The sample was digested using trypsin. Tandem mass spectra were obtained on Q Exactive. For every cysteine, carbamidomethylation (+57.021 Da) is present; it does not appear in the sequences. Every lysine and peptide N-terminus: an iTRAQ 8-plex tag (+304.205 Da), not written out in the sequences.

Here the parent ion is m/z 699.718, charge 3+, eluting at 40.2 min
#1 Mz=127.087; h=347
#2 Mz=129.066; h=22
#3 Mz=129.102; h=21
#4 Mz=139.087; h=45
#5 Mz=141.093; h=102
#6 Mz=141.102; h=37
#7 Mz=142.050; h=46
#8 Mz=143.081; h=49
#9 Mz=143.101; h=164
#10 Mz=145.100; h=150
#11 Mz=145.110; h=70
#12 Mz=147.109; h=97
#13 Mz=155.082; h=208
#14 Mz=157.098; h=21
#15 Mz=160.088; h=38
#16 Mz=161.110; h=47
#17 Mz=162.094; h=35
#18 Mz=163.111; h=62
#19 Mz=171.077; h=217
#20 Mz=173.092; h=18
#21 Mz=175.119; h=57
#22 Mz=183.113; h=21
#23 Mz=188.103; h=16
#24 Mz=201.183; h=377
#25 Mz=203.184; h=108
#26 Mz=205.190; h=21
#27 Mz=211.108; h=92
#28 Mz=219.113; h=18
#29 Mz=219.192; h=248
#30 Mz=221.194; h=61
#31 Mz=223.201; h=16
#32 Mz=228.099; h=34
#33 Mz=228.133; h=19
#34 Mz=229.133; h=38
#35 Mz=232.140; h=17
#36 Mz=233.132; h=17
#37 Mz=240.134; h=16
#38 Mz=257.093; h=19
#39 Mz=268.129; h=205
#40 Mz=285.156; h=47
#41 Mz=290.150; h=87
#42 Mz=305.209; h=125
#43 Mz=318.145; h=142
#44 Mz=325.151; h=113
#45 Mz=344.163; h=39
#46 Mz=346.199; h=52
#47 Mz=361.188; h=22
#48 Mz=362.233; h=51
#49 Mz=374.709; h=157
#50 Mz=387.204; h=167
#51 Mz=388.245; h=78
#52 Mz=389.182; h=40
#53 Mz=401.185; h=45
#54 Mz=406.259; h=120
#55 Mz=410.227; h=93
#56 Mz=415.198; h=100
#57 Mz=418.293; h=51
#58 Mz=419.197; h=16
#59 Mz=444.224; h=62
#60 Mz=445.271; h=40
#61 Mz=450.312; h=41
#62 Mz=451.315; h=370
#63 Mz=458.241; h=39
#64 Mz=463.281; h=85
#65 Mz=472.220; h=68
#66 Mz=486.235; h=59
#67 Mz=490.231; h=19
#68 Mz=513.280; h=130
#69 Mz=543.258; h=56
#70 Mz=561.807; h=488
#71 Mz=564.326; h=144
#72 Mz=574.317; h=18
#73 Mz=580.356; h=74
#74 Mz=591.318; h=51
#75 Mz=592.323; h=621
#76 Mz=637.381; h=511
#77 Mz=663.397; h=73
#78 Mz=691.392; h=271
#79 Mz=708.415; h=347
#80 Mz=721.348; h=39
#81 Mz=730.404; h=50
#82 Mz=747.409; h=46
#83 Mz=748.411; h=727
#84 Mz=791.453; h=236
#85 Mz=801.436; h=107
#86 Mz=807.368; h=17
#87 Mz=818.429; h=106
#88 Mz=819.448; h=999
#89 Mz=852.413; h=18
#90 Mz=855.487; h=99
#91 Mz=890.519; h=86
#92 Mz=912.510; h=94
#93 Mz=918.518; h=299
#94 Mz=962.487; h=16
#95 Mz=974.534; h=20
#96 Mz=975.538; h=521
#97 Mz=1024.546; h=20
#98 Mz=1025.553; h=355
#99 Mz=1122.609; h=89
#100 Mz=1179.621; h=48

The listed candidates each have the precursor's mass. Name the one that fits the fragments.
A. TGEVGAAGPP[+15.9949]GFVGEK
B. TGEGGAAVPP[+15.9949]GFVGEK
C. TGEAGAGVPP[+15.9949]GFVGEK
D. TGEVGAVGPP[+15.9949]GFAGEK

D, peptide TGEVGAVGPP[+15.9949]GFAGEK. Match counts for b and y ions: 9 for A, 6 for B, 6 for C and 19 for D.

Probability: 0.90
Fragment annotation: 451.315 y1, 580.356 y2, 637.381 y3, 708.415 y4, 855.487 y5, 912.510 y6, 1025.553 y7, 513.280 y7^2, 1122.609 y8, 561.807 y8^2, 1179.621 y9, 406.259 b1, 463.281 b2, 592.323 b3, 691.392 b4, 748.411 b5, 819.448 b6, 918.518 b7, 975.538 b8, 346.199 y4-NH3^2, 445.271 b2-H2O, 574.317 b3-H2O, 730.404 b5-H2O, 801.436 b6-H2O, 564.326 a3, 663.397 a4, 791.453 a6, 890.519 a7, 127.087 int(GP-CO), 129.066 int(GA), 129.102 int(VG-CO), 143.081 int(P[+15.9949]G-CO), 155.082 int(GP), 157.098 int(VG), 171.077 int(P[+15.9949]G), 183.113 int(PP[+15.9949]-CO), 211.108 int(PP[+15.9949]), 219.113 int(FA), 228.133 int(VGA), 268.129 int(GPP[+15.9949]), 285.156 int(GAVG), 318.145 int(P[+15.9949]GF), 325.151 int(GPP[+15.9949]G), 389.182 int(P[+15.9949]GFA), 415.198 int(PP[+15.9949]GF), 486.235 int(PP[+15.9949]GFA), 543.258 int(PP[+15.9949]GFAG), 305.209 cleaved tag